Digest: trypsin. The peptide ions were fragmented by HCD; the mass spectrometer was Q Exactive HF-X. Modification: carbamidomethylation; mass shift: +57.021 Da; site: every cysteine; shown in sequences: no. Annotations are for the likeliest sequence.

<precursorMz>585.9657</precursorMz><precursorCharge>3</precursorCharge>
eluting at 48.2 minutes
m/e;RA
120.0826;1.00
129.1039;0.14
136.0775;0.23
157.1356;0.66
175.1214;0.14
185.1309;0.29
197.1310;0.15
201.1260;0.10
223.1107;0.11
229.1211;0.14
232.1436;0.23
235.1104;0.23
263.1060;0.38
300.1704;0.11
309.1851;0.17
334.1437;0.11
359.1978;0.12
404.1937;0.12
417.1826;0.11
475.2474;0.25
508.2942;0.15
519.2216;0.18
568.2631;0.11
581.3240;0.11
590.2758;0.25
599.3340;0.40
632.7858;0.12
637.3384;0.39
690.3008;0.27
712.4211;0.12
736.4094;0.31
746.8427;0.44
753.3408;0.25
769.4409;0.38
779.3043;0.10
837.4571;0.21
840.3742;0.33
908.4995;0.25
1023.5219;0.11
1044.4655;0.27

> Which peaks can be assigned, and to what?
F immonium (120.0826) | Y immonium (136.0775) | y1 (175.1214) | int. SL (201.1260) | int. FS (235.1104) | b5++ (300.1704) | y3 (475.2474) | b5-H2O (581.3240) | y4 (590.2758) | b5 (599.3340) | b6 (712.4211) | y5 (753.3408) | b7 (769.4409) | y6 (840.3742) | y8 (1044.4655)

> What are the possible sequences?
RQINSLGFSYDWNR
Conf.: 99%
Apparently also in the isolation window: FDATVEVAYR/2 at m/z 585.80, with b2 (263.1060) | b3 (334.1437) | y4 (508.2942) | y5 (637.3384) | y6 (736.4094) | y7 (837.4571) | y8 (908.4995) | y9 (1023.5219)